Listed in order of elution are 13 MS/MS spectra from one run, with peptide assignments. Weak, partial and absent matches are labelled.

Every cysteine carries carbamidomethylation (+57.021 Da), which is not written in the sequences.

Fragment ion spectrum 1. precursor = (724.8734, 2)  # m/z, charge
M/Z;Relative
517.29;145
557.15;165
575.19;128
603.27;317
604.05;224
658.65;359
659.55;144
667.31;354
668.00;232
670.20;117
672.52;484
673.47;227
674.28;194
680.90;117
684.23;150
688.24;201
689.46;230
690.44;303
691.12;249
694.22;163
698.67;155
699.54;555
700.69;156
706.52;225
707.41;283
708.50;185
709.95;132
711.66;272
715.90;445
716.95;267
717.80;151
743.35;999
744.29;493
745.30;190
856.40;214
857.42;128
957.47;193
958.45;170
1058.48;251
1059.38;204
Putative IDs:
  DQFTTLPEVKDR (prob. 0.99)
Monoisotopic mass: 1447.7307 Da
Residues the ladder does not order: P7-E8, V9-R12
What each peak is: y6 at 743.35 | y6 isotope at 744.29 | precursor-H2O++ at 715.90 | y11++ at 667.31 | y10++ at 603.27 | y9 at 1058.48 | y7 at 856.40 | y9 isotope at 1059.38 | b6-H2O at 688.24 | y8 at 957.47 | y4 at 517.29 | b5-H2O at 575.19 | y7 isotope at 857.42

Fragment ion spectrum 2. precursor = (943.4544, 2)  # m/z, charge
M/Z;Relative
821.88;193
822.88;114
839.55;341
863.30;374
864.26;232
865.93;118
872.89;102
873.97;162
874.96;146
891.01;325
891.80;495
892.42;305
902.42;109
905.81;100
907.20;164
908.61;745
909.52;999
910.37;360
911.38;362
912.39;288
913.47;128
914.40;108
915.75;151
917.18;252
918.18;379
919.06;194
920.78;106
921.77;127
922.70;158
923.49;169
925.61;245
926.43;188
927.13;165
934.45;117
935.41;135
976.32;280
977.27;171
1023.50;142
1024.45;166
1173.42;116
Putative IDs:
  NEFSGRGDIPVFQEYK (prob. 0.60)
What each peak is: b8 at 863.30 | b9 at 976.32 | b8 isotope at 864.26 | b9 isotope at 977.27 | y8 at 1023.50 | precursor-H2O++ at 934.45

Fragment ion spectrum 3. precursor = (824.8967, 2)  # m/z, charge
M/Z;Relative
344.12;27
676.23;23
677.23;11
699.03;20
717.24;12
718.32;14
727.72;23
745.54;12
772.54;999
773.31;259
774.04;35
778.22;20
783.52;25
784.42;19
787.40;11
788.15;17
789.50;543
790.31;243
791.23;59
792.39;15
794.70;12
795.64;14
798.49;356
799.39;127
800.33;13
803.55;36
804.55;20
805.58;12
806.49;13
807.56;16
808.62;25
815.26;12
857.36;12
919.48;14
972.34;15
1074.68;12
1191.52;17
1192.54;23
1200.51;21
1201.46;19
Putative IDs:
  NLTEEMAALDESVAR (prob. 0.45)
What each peak is: y7-NH3 or b7-NH3 at 772.54 | y7 at 789.50 | y7 isotope at 790.31 | y6 at 676.23 | b11-NH3 at 1200.51 | b11-NH3 isotope at 1201.46 | y6 isotope at 677.23

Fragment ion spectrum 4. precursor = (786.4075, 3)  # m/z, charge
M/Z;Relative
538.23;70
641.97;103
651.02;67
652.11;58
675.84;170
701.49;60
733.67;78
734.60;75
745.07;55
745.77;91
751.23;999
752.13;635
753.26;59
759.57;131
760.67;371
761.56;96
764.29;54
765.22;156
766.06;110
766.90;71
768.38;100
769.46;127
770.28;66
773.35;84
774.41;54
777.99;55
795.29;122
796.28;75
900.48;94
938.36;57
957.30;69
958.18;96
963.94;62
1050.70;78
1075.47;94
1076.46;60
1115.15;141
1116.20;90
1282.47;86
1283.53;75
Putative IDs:
  KEADNPGILHPFGSVPFGYGVR (prob. 0.90)
Monoisotopic mass: 2356.1964 Da
Residues the ladder does not order: A3-D4, P6-L9, P11-V15, P16-R22
What each peak is: y21++ at 1115.15 | y7 at 795.29 | y12++ at 641.97 | y17++ at 900.48 | b10 at 1075.47 | y12 at 1282.47 | b15-NH3++ or b15-H2O++ at 773.35 | y20++ at 1050.70 | y7 isotope at 796.28 | y12 isotope at 1283.53 | b10++ at 538.23 | y18++ at 957.30 | b10 isotope at 1076.46 | b9 at 938.36

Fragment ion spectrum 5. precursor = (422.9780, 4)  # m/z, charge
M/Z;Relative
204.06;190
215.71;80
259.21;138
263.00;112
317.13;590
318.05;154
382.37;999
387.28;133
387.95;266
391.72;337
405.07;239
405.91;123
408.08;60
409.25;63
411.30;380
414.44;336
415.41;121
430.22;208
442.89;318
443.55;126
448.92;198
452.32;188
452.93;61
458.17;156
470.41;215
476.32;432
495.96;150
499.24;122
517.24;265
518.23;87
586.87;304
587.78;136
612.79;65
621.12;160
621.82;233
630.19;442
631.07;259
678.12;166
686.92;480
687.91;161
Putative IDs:
  FDYKDKDFLSLIGK (prob. 0.90)
Monoisotopic mass: 1687.8821 Da
Residues the ladder does not order: F1-D2, Y3-L9, G13-K14
What each peak is: y3 at 317.13 | b11++ at 686.92 | b10++ at 630.19 | y12+++ at 476.32 | b9+++ at 391.72 | b9++ at 586.87 | y5 at 517.24 | y4 at 430.22 | y2 at 204.06 | y5++ at 259.21 | y5-H2O at 499.24 | b2 at 263.00 | y5 isotope at 518.23 | y4++ at 215.71 | b3-H2O at 408.08

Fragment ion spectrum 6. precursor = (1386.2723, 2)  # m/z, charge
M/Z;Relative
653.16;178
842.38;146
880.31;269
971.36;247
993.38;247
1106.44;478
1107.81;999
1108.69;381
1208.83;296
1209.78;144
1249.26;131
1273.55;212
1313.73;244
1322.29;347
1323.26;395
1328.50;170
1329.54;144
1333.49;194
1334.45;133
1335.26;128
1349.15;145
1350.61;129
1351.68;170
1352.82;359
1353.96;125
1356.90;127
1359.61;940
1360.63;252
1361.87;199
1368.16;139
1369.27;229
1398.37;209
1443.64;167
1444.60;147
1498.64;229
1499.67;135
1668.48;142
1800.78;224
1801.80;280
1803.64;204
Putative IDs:
  ILESDRKEPLFGISTGNIITGLAAGAK (prob. 0.45)
  ILESDRKEPLFGISTGNLITGLAAGAK (prob. 0.45)
What each peak is (first sequence): y22++ at 1107.81 | y24++ at 1208.83 | y19 isotope at 1801.80 | b8 at 971.36 | b13 at 1498.64 | y19 at 1800.78 | y14 at 1273.55 | b11 at 1328.50 | y16 at 1443.64 | y16 isotope at 1444.60 | b7 at 842.38 | b11 isotope at 1329.54 | b13 isotope at 1499.67 | b24++ at 1249.26

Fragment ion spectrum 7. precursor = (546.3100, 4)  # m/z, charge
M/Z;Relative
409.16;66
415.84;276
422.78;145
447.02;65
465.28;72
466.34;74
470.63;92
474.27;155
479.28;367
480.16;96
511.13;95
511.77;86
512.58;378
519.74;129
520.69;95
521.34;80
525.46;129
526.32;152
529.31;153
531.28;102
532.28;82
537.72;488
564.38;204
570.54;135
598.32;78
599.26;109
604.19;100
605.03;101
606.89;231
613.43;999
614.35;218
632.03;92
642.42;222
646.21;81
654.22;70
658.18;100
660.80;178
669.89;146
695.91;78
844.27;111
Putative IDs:
  KAMEIAEALGRIPQTVLWR (prob. 0.90)
Monoisotopic mass: 2181.2092 Da
Residues the ladder does not order: K1-A8, G10-I12, P13-V16, L17-R19
What each peak is: y10++ at 613.43 | y14+++ or b15+++ at 537.72 | b9++ at 479.28 | b12++ at 642.42 | y3 at 474.27 | y11++ at 669.89 | b8 at 844.27 | y11+++ at 447.02

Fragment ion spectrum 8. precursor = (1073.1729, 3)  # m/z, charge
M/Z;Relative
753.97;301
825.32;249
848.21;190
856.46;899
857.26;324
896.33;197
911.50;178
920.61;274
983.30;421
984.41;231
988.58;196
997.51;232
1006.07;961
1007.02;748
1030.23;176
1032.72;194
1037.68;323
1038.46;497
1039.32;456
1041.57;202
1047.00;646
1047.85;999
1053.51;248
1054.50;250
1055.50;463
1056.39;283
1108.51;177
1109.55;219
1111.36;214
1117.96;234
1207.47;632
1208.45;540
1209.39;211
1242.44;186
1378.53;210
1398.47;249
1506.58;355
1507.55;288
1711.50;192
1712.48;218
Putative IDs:
  CNLEIIDHIVGNQPDQEMQSASEWYLK (prob. 0.90)
Monoisotopic mass: 3216.4856 Da
Residues the ladder does not order: C1-I9, G11-N12, P14-E17, S22-W24, Y25-K27
What each peak is: y17++ at 1006.07 | y14++ at 856.46 | b10 at 1207.47 | b10 isotope at 1208.45 | y18++ at 1055.50 | y8 at 983.30 | b13 at 1506.58 | b13++ at 753.97 | b13 isotope at 1507.55 | y15++ at 920.61 | b24++ at 1398.47 | y6 at 825.32 | b19++ at 1117.96 | y8 isotope at 984.41 | y14 isotope at 1712.48 | y9 at 1111.36 | b12 at 1378.53 | y7 at 896.33 | b17++ at 988.58 | y14 at 1711.50 | y10 at 1242.44 | y15-H2O++ at 911.50 | b9 at 1108.51

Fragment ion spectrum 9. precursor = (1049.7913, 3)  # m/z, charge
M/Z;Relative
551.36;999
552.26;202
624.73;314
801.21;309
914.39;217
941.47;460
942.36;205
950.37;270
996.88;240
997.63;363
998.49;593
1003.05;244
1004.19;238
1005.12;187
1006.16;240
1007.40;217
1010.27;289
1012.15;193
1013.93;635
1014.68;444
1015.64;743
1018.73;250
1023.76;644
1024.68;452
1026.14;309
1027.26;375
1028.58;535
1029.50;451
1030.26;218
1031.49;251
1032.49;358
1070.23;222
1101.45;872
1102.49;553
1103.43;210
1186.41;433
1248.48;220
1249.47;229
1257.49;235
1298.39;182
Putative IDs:
  NWCEEQYSGGCYTTYFPPGILTQYGR (prob. 0.90)
Monoisotopic mass: 3146.3539 Da
Residues the ladder does not order: N1-Y7, G10-Y15, P17-R26
What each peak is: y10++ at 551.36 | y10 at 1101.45 | b16++ at 1023.76 | y10 isotope at 1102.49 | b15-H2O++ at 941.47 | y17++ at 997.63 | y11++ at 624.73 | y18++ at 1026.14 | b7 at 1010.27 | b15++ at 950.37 | y11 at 1248.48

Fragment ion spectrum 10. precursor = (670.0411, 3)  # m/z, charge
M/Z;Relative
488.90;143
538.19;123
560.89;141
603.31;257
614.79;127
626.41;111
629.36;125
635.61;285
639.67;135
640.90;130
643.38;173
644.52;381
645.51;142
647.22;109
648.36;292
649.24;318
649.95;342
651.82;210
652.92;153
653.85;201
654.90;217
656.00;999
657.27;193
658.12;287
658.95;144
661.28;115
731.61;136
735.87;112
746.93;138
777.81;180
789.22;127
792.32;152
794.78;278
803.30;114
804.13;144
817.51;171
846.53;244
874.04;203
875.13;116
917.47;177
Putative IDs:
  VLVLGSGYVSGPVLEYLSR (prob. 0.90)
Monoisotopic mass: 2007.1041 Da
Residues the ladder does not order: V1-L4, G5-G7, Y8-V9, S10-V13, L14-E15
What each peak is: b17++ at 874.04 | b18++ at 917.47 | b16++ at 817.51 | y15++ at 792.32 | y10++ at 560.89 | b13++ at 614.79 | y4 at 538.19 | b15++ at 735.87 | b7 at 626.41

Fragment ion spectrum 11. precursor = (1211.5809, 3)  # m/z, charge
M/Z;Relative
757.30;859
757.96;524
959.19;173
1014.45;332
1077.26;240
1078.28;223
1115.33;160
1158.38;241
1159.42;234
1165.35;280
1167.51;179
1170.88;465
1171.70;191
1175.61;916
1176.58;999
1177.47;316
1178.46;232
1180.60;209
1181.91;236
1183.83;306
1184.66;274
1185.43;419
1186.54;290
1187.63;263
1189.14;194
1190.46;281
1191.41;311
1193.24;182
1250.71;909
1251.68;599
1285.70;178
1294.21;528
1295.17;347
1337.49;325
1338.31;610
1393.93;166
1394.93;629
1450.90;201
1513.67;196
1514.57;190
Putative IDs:
  VNECTEILSSPGCQIFNAVPILIDYCPGSHNK (prob. 0.90)
Monoisotopic mass: 3631.7109 Da
Residues the ladder does not order: V1-E6, P11-V19, P20-L22, D24-K32
What each peak is: y22++ at 1250.71 | y23++ at 1294.21 | y24++ at 1337.49 | y10 at 1190.46 | y9 at 1077.26 | y26++ at 1450.90 | y13 at 1513.67 | y13 isotope at 1514.57 | y21-H2O++ at 1193.24

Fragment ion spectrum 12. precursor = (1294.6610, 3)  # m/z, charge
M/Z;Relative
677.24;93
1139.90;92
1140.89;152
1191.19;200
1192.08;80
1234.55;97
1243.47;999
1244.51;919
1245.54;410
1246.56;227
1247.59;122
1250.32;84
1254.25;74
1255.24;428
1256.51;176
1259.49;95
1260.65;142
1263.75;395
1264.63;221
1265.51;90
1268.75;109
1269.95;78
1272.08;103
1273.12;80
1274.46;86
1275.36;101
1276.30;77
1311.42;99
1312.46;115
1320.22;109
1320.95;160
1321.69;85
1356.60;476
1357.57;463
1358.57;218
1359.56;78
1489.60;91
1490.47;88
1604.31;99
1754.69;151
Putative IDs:
  DSEDVYNLKNPTLFIFAENDTVIPLEQVSTLTQK (prob. 0.60)
What each peak is: y11 at 1243.47 | y11 isotope at 1244.51 | y12 at 1356.60 | y12 isotope at 1357.57 | b22++ at 1263.75 | y33+++ at 1256.51 | b23++ at 1320.22 | b11 at 1275.36 | y6 at 677.24 | b13 or b26++ at 1489.60 | b11 isotope at 1276.30

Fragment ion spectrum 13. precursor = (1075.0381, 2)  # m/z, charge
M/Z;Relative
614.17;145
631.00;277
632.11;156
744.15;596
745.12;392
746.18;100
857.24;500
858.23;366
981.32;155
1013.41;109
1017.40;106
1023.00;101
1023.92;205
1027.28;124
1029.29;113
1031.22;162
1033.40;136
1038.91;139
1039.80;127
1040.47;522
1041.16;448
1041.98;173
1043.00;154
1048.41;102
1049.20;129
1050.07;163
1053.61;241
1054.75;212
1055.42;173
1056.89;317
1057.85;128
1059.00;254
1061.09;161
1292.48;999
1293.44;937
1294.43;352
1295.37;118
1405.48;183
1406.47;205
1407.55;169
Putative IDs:
  [Gln->pyro-Glu]-QEFGWIIPTLM[Oxidation]GYPLAEGK (prob. 0.90)
Monoisotopic mass: 2148.0602 Da
Residues the ladder does not order: Q1-W5, P8-T9, M11-Y13, P14-K19
What each peak is: y12 at 1292.48 | y12 isotope at 1293.44 | b6 at 744.15 | b7 at 857.24 | b5 at 631.00 | y13 at 1405.48 | b9 at 1055.42 | y9 at 981.32 | y6 at 614.17

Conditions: Conditions of this sample: material: liver. Proteolytic enzyme: trypsin. Method used for fragmentation: CID. Fragment masses are of low resolution, good to about 0.5 m/z.